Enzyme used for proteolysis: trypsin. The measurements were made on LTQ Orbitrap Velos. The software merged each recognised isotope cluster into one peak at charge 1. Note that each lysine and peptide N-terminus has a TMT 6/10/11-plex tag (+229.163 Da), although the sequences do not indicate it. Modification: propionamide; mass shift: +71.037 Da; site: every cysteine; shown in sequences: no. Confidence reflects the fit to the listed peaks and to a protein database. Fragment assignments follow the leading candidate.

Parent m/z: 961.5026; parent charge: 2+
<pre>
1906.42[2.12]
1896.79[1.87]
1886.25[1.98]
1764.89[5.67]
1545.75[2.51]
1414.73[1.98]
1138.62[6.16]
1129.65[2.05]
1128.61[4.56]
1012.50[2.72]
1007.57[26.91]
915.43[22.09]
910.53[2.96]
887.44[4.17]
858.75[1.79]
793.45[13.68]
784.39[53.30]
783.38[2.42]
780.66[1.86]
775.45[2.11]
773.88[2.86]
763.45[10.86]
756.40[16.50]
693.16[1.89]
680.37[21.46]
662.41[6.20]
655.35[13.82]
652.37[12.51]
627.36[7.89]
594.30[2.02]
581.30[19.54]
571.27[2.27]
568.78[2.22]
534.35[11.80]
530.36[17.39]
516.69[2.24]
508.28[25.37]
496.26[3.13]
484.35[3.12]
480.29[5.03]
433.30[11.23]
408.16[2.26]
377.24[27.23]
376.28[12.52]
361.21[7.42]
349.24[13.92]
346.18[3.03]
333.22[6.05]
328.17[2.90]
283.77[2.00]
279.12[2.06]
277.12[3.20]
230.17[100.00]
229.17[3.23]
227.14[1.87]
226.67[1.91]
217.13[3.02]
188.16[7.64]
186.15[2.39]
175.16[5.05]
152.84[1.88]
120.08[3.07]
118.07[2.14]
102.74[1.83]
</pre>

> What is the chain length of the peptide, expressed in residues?
Length: 12 residues.

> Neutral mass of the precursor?
By the relation M = (m/z − 1.00728) × 2, M is 1920.991 Da.

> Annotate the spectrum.
376.28 is y1 | 433.30 is y2 | 534.35 is y3 | 662.41 is y4 | 763.45 is y5 | 1007.57 is y7 | 1138.62 is y8 | 1414.73 is y10 | 377.24 is b1 | 508.28 is b2 | 655.35 is b3 | 784.39 is b4 | 915.43 is b5 | 349.24 is a1 | 480.29 is a2 | 627.36 is a3 | 756.40 is a4 | 887.44 is a5 | 277.12 is internal FE | 279.12 is internal MF | 328.17 is internal PFT-H2O | 346.18 is internal PFT | 408.16 is internal MFE | 120.08 is imm(F) | 230.17 is whole tag

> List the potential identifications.
#1 FMFEMPFTQTGK: 99%

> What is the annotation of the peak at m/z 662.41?
m/z 662.41 represents y4, namely the last 4 residues (QTGK), charge 1+.

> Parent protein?
Dedicator of cytokinesis protein 9 (Dock9, Q8BIK4), residues 1882 to 1893.